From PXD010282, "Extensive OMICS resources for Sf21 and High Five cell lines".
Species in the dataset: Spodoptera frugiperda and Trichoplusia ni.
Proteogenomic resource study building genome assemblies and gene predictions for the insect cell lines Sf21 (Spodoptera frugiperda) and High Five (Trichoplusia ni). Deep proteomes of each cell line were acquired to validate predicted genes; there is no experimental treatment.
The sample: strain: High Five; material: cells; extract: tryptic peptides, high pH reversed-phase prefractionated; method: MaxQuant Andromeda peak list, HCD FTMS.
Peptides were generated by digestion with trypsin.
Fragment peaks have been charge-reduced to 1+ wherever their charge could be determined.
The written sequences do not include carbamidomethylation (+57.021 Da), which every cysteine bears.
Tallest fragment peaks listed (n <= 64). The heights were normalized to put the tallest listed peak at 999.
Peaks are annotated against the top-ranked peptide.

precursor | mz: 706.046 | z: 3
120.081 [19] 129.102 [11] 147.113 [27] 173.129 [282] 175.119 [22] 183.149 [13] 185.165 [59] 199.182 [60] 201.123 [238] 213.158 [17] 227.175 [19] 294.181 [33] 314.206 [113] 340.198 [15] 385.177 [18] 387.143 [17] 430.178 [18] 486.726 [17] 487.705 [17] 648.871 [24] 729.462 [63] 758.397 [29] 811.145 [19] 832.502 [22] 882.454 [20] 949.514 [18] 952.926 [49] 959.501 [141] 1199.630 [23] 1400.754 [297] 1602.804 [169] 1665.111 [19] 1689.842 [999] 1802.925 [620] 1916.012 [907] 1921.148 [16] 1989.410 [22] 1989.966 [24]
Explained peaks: y1 +R = 175.119, y7 = 729.462, y13 = 1400.754, y14^2 +D = 758.397, y15 +S = 1602.804, y16 +S = 1689.842, y17 +I = 1802.925, y18 +L = 1916.012, b2 +TV = 201.123, b3 +L = 314.206, y18-18^2 = 949.514, a2 = 173.129, internal-VL-28 = 185.165, internal-LI-28 = 199.182, internal-VL = 213.158, internal-LI = 227.175
Peptide: TVLISSDVGRDEDSALALVR
Estimated probability: 90%
PTMs: none; Bond coverage: 8 of 19; Protein: Spectrin beta chain, non-erythrocytic 1 isoform X1 (LOC113507246, A0A7E5WZP3); Protein positions: 3139-3158; Protein's organism: Trichoplusia ni; Precursor neutral mass: 2115.116 Da; Order taken from the database: T1-V2, V8-D13, S14-V19